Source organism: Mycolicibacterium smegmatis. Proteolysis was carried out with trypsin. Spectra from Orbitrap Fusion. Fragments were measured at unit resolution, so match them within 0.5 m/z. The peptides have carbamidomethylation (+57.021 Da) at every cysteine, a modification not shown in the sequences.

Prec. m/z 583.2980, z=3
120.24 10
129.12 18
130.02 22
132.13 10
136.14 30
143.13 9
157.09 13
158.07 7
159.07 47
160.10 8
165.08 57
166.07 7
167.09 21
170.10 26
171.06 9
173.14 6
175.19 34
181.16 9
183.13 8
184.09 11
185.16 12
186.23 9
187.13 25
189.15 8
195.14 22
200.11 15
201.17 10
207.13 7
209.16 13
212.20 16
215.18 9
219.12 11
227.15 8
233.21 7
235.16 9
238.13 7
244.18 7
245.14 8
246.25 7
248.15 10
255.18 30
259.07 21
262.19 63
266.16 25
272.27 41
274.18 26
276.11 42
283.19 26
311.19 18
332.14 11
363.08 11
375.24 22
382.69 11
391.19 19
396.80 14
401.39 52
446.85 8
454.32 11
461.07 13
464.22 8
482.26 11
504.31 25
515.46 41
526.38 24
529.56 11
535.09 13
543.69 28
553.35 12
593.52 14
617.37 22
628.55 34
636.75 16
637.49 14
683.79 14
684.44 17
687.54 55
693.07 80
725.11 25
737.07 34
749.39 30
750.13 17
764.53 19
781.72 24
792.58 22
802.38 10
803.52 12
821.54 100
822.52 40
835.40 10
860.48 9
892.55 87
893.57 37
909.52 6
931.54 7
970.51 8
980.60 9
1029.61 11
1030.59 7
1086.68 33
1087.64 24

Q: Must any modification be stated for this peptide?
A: Yes. Modification(s): oxidation on M1.

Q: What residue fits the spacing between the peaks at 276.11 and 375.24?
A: The gap comes to 99.13. The residue that fits is valine (V), residue mass 99.07.

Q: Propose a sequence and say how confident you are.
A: M[+15.9949]QVTSVGHAGFLIESR
Confidence: 99%

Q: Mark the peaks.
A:
- y(7), 821.54
- y(8), 892.55
- y(2), 262.19
- y(13)(2+), 687.54
- b(2), 276.11
- y(9)(2+), 515.46
- y(7) iso1, 822.52
- y(8) iso1, 893.57
- y(1), 175.19
- y(14)(2+), 737.07
- y(10), 1086.68
- y(4), 504.31
- y(10) iso1, 1087.64
- b(3), 375.24
- y(5), 617.37
- y(6), 764.53
- y(3), 391.19
- y(11)(2+), 593.52
- y(7)-18, 803.52
- y(9), 1029.61
- a(2), 248.15
- y(8)(2+), 446.85
- b(9)(2+), 464.22
- y(2)-17, 245.14
- y(9) iso1, 1030.59
- y(2)-18, 244.18
- b(9)-18, 909.52

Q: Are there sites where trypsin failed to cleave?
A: Zero.

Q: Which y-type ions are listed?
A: y1, y2, y3, y4, y5, y6, y7, y8, y9, y10, y11, y13 and y14.